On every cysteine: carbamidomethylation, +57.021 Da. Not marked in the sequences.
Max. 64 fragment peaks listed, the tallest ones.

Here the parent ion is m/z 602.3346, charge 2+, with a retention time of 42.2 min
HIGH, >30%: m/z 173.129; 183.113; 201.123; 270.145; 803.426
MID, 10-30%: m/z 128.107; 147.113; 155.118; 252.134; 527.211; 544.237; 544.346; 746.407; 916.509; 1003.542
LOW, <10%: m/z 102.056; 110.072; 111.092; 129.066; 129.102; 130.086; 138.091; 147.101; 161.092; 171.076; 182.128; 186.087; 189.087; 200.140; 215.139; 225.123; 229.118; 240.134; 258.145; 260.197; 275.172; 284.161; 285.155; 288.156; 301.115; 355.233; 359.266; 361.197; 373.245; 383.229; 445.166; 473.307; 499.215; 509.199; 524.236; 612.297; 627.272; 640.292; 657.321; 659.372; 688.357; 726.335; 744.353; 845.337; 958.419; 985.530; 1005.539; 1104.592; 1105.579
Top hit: VTSIGSDANVIK
Chance of being right: 0.99
Modified residues: none
Calculated mass: 1202.6507 Da
Intensity explained: 69%
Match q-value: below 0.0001
Precursor neutral mass: 1202.655 Da
Fragment annotation: 129.102 -> y1-H2O, 130.086 -> y1-NH3, 147.113 -> y1, 161.092 -> int(TS-CO), 171.076 -> int(TS-H2O), 173.129 -> a2, 183.113 -> b2-H2O, 186.087 -> int(AN), 189.087 -> int(TS), 201.123 -> b2, 240.134 -> int(SIG-H2O), 258.145 -> int(SIG), 260.197 -> y2, 270.145 -> b3-H2O, 285.155 -> int(ANV), 288.156 -> b3, 301.115 -> int(DAN), 359.266 -> y3, 383.229 -> b4-H2O, 473.307 -> y4, 544.346 -> y5, 659.372 -> y6, 746.407 -> y7, 803.426 -> y8, 916.509 -> y9, 985.530 -> y10-H2O, 1003.542 -> y10, 1104.592 -> y11

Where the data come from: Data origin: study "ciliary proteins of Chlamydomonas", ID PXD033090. Taxon: Chlamydomonas reinhardtii. Sample details: strain: 21gr (CC-1690, mt+); genotype: wild type; material: cilia. Proteolysis: trypsin. The instrument was Q Exactive HF, and the fragmentation method was HCD.